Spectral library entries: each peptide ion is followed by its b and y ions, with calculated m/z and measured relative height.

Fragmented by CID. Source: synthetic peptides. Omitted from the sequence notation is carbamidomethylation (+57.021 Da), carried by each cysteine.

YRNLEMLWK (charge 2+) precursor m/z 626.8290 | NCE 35
274.1530 1 b4^2+
289.1620 1 y4^2+
320.1717 3 b2
333.1921 28 y2
338.6743 1 b5^2+
404.1945 1 b6^2+
410.2253 1 y6^2+
434.2146 2 b3
446.2762 9 y3
460.7366 2 b7^2+
467.2468 1 y7^2+
545.2973 11 y8^2+
547.2987 6 b4
553.7762 7 b8^2+
577.3167 29 y4
676.3413 37 b5
706.3593 3 y5
807.3818 25 b6
819.4433 3 y6
920.4658 100 b7
933.4863 8 y7
1089.5874 1 y8
1106.5452 55 b8

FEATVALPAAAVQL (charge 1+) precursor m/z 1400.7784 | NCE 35
430.2660 1 y4
501.3031 1 y5
548.2715 1 b5
572.3402 1 y6
619.3086 1 b6
669.3930 100 y7
732.3926 7 b7
782.4771 22 y8
829.4454 1 b8
853.5142 10 y9
900.4825 5 b9
952.5826 3 y10
971.5197 15 b10
1042.5568 22 b11
1053.6302 3 y11
1124.6674 8 y12
1141.6252 43 b12
1253.7100 2 y13
1269.6837 42 b13

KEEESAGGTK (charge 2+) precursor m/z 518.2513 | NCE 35
217.1239 6 y5^2+
248.1605 16 y2
258.1448 16 b2
305.1819 4 y3
362.2034 22 y4
366.1639 9 b7^2+
387.1874 6 b3
394.6747 6 b8^2+
433.2405 3 y5
454.2038 11 y9^2+
649.3151 40 y7
731.3206 14 b7
778.3577 63 y8
788.3421 30 b8
889.3898 26 b9
907.4003 100 y9